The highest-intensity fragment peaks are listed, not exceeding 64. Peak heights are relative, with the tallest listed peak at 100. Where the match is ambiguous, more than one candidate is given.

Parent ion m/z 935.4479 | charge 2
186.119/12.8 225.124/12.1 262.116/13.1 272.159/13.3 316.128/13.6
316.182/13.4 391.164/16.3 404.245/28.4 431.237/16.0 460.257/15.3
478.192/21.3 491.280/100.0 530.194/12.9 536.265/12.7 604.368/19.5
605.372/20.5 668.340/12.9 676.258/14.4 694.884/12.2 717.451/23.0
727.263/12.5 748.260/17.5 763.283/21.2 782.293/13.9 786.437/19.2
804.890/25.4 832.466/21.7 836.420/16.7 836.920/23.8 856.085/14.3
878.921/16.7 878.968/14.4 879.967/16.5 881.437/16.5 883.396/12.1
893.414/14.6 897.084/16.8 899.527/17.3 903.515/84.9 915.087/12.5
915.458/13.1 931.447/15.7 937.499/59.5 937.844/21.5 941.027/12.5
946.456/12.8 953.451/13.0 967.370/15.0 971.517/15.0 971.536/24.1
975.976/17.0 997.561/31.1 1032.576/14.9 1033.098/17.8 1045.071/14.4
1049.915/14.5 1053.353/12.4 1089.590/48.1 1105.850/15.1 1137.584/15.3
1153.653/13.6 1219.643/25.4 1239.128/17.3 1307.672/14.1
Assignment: NFESSSEWADLISSLGK [99%]
Theoretical neutral mass: 1868.8792 Da
Precursor error: +1.1 ppm
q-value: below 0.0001
Protein match: Protein DOP1B (DOP1B, Q9Y3R5)
Position in protein: 27-43
Organism: Homo sapiens
Neutral mass: 1868.881 Da
Peak assignments: y5 = 491.28; y9 = 903.52; y10 = 1089.59; y4 = 404.25; y15^2 = 804.89; y7 = 717.45; y8 = 832.47; b4 = 478.19; b7-18 = 763.28; y6 = 604.37; b3 = 391.16; b8 = 967.37; b2 = 262.12

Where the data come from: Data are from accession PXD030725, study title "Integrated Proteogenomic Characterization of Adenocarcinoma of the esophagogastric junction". Sample origin: Homo sapiens. Recorded for this sample: material: esophagogastric junction tissue. Protein digestion was performed with trypsin. The data come from autoflex.